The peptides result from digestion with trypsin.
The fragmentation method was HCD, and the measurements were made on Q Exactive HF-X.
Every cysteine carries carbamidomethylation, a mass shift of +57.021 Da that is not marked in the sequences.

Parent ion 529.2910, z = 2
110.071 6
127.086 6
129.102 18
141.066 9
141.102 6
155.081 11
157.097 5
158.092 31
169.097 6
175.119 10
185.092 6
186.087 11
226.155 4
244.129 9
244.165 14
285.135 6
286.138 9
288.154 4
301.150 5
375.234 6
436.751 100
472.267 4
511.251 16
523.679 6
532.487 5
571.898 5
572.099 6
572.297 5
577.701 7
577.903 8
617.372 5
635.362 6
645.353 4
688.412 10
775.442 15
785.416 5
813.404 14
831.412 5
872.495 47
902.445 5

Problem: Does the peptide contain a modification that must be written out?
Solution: Yes. Modification list: a diglycine remnant of ubiquitin on K6.

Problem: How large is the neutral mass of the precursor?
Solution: (m/z − 1.00728) × 2 = 1056.567 Da.

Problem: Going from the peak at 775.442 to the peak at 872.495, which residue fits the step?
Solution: The interval measures 97.053 and matches proline (P), residue mass 97.053.

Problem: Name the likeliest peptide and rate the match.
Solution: NAPSAK[GG]LSR 0.99

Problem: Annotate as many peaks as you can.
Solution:
y1: 175.119
y3: 375.234
y4: 617.372
y5: 688.412
y6: 775.442
y7: 872.495
y7²⁺: 436.751
y8²⁺: 472.267
b2: 186.087
a2: 158.092
internal AP-CO: 141.102
internal PS-CO: 157.097
internal AP: 169.097
internal PS: 185.092

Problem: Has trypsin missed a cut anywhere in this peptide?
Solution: Missed cleavages: none.

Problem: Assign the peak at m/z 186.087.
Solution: That's b2 at m/z 186.087, in other words the first 2 residues (NA), charge 1+.

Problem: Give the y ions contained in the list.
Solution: y1, y3, y4, y5, y6, y7 and y8.

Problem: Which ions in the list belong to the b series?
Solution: b2.